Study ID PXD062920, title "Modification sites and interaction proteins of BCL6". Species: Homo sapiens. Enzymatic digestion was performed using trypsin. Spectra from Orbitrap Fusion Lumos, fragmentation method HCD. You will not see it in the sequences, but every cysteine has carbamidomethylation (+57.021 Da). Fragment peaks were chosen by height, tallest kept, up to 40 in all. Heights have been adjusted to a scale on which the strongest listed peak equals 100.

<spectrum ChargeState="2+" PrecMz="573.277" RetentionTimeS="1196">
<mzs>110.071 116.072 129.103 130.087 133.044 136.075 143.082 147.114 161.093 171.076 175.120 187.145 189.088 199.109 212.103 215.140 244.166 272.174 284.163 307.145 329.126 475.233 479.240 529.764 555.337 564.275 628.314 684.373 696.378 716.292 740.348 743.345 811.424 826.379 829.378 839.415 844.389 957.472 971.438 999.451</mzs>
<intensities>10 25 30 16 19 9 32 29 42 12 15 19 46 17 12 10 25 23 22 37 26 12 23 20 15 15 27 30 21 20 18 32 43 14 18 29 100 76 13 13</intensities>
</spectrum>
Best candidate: STLTDSLVCK plus a sodium ion in place of a proton (+21.982 Da), site not determined
Conf.: high
Species: Homo sapiens
Precursor neutral mass: 1144.539 Da
Fragment ions:
y1 147.114
y2 307.145
y6 743.345
y7 844.389
y8 957.472
y8^2 479.240
y9^2 529.764
b2 189.088
b7 740.348
b8 839.415
b9 999.451
y1-H2O 129.103
y1-NH3 130.087
y7-H2O 826.379
b2-H2O 171.076
b3-H2O 284.163
a2 161.093
a8 811.424
parent-H2O^2 564.275
int TL-CO 187.145
int TL 215.140
imm(C(cam)) 133.044